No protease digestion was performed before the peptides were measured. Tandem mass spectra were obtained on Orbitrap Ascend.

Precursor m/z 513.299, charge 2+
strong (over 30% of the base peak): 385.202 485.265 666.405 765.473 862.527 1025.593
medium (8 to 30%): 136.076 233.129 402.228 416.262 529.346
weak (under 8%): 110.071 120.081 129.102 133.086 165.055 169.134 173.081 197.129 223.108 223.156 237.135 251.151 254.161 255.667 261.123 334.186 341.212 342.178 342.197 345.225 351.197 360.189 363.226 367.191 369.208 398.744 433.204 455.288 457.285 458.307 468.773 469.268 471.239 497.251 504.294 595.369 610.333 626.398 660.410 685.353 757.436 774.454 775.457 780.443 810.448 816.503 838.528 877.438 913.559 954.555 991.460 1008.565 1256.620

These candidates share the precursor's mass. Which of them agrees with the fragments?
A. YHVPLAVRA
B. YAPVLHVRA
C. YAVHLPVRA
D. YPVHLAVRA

D - YPVHLAVRA.

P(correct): 0.99
Ion assignments: {"345.225": "y3", "416.262": "y4", "529.346": "y5", "666.405": "y6", "765.473": "y7", "862.527": "y8", "261.123": "b2", "360.189": "b3", "497.251": "b4", "610.333": "b5", "780.443": "b7", "468.773": "b8^2+", "342.178": "b3-18", "233.129": "a2", "504.294": "precursor-18^2+", "1025.593": "precursor", "169.134": "int. PV-28", "197.129": "int. PV", "223.156": "int. HL-28", "237.135": "int. VH", "251.151": "int. HL", "334.186": "int. PVH", "110.071": "immonium H", "136.076": "immonium Y"}